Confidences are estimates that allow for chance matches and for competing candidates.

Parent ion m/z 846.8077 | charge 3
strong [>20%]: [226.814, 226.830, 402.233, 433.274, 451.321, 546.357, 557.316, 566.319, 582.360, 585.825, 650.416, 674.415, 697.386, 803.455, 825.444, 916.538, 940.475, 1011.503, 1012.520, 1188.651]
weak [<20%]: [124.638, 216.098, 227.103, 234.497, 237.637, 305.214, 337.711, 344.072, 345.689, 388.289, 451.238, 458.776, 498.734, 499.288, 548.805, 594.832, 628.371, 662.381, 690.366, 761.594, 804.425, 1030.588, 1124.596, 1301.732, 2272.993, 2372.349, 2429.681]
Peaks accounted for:
- 451.321: y1+
- 582.360: y2+
- 697.386: y3+
- 825.444: y5+
- 940.475: y6+
- 1011.503: y7+
- 1124.596: y8+
- 433.274: b1+
- 546.357: b2+
- 674.415: b3+
- 803.455: b4+
- 916.538: b5+
- 1030.588: b6+
- 1188.651: b8+
- 1301.732: b9+
- 216.098: int NT
- 305.214: cleaved tag
Proposed peptide: (tmtpro)-QIQEINTGILIAN(deam)GADMK(tmtpro)
Estimated probability: 0.99
Share of listed intensity explained: 45%; Precursor neutral mass: 2537.401 Da

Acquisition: The proteins had been digested by trypsin. Acquired on Orbitrap Fusion Lumos.